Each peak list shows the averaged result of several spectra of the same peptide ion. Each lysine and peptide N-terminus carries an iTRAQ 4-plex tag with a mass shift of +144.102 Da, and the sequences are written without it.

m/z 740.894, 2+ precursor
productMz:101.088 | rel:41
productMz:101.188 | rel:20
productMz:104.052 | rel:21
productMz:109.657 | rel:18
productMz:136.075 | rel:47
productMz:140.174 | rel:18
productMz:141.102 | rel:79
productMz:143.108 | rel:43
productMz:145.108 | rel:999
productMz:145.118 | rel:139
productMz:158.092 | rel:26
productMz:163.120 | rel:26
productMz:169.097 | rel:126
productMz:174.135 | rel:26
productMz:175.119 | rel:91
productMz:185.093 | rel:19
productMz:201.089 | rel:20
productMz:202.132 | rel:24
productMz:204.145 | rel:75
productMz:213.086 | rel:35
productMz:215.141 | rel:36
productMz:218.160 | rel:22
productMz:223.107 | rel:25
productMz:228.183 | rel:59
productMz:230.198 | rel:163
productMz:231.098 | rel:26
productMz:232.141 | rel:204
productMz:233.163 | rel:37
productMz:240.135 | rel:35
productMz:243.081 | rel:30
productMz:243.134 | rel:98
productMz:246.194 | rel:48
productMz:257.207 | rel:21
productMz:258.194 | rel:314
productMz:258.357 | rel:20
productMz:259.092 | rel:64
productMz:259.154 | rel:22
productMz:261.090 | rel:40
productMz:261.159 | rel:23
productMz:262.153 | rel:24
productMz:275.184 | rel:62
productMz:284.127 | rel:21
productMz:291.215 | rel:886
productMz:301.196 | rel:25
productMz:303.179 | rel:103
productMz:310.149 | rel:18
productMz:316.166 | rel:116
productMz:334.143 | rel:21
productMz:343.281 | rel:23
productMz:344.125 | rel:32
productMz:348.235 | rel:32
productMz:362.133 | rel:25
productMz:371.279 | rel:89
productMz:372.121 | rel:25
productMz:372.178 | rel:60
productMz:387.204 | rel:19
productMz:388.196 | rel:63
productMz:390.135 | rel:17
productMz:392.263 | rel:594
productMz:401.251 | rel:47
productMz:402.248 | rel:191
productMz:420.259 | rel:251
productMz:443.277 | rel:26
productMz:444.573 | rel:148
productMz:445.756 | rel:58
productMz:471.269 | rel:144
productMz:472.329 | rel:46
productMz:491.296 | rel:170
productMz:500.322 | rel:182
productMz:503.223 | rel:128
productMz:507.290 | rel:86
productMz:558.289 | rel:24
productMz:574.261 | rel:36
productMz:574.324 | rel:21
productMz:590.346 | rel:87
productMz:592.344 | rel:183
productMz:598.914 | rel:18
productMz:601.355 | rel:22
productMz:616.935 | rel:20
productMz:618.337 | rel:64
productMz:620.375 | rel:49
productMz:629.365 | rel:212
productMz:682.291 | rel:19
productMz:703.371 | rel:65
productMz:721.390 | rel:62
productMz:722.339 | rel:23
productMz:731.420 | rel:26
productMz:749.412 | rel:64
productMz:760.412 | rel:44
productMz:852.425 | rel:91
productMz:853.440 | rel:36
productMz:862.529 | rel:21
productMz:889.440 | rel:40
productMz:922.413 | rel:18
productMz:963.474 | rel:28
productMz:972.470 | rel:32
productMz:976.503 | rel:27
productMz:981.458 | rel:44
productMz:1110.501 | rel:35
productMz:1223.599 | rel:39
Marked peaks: y1 +K = 291.215 | y2 +E = 420.259 | y3 +A = 491.296 | y4 +T = 592.344 | y5 +E = 721.390 | y6 +M = 852.425 | y9 +LEE = 1223.599 | b1 +I = 258.194 | b2 +L = 371.279 | b3 +E = 500.322 | b4 +E = 629.365 | b5 +M = 760.412 | b6 +E = 889.440 | y2-H2O = 402.248 | y5-H2O = 703.371 | a1 = 230.198 | a2 = 343.281 | a3 = 472.329 | MET-H2O internal = 344.125 | MET internal = 362.133 | EEM-H2O internal = 372.121 | LEE internal = 372.178 | EEM internal = 390.135 | LEEM internal = 503.223 | Imm-M = 104.052 | cleaved tag = 145.108 | y6+i = 853.440
Possible peptides:
* ILEEMETAEK 0.99
PTMs: only the fixed ones
Calculated monoisotopic mass: 1479.7734 Da
Intensity explained: 53%

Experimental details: Taxonomy: Arabidopsis thaliana. The data were collected using HCD fragmentation.